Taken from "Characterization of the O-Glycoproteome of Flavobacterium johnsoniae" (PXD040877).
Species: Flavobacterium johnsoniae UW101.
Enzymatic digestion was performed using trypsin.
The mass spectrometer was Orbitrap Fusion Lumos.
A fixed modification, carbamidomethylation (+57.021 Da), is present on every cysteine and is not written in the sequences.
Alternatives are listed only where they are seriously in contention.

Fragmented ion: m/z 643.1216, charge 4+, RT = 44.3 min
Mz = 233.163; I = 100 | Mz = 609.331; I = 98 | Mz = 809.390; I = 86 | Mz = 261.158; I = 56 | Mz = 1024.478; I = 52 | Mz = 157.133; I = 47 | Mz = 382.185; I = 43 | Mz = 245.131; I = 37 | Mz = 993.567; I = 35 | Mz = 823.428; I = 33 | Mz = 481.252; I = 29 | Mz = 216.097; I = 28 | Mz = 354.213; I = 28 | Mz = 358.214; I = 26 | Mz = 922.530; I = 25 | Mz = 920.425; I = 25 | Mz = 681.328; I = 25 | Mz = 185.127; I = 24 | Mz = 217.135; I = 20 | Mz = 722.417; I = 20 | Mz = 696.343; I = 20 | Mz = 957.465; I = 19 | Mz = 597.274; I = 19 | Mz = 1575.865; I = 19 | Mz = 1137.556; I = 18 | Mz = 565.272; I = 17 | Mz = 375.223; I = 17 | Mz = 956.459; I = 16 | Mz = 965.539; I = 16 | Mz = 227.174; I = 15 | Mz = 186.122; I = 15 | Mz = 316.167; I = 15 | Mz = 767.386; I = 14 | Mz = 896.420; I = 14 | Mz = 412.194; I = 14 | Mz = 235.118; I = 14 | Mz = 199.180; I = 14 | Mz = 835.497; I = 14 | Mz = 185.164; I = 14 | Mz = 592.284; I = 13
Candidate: AIMLLVPAGKPVDSAIASLLPHLDK
P(correct): 0.90
Mods: none; Elemental formula: C118H201N29O32S; Calculated mass: 2568.4713 Da; Precursor mass error: -5.5 ppm; Matched intensity: 32%; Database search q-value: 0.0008; Protein match: 6-phosphogluconate dehydrogenase, decarboxylating (Fjoh_4799, A5FAH3); Position in protein: 70-94; Observed mass: 2568.457 Da; Residues the ladder does not order: A1-I2, L4-K10, P11-I16, P21-H22, L23-K25
Ion assignments:
375.223	y3 +LDK
609.331	y5 +PH
722.417	y6 +L
835.497	y7 +L
922.530	y8 +S
993.567	y9 +A
1575.865	y15
185.127	b2 +AI
316.167	b3 +M
157.133	a2
354.213	internal-PAGK
358.214	internal-IML